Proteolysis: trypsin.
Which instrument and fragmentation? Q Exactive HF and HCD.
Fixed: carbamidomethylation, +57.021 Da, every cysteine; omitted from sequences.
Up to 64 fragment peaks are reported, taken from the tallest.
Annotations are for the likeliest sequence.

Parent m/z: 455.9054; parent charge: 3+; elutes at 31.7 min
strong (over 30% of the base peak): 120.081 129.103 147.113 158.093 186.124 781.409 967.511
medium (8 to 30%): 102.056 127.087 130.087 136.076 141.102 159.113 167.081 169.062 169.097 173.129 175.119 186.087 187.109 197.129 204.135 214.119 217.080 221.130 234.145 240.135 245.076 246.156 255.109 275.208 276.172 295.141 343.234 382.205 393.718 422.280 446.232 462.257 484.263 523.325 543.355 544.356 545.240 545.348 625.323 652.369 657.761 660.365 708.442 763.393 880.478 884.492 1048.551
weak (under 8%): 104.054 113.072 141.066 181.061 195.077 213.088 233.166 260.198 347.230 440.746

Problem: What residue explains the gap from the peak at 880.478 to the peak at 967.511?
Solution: Spacing 87.033 -> serine (S), residue mass 87.032.

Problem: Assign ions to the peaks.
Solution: 147.113 y1, 275.208 y2, 422.280 y3, 523.325 y4, 652.369 y5, 781.409 y6, 880.478 y7, 440.746 y7^2, 967.511 y8, 484.263 y8^2, 214.119 b2, 129.103 y1-H2O, 130.087 y1-NH3, 763.393 y6-H2O, 382.205 y6-H2O^2, 186.124 a2, 102.056 immonium E, 120.081 immonium F

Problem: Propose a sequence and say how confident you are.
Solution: NVNASVEETFKK
Confidence: 0.99
Other possibilities: n/a

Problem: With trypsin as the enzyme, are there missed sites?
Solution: 1, C-terminal to K11.

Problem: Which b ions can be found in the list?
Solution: b2.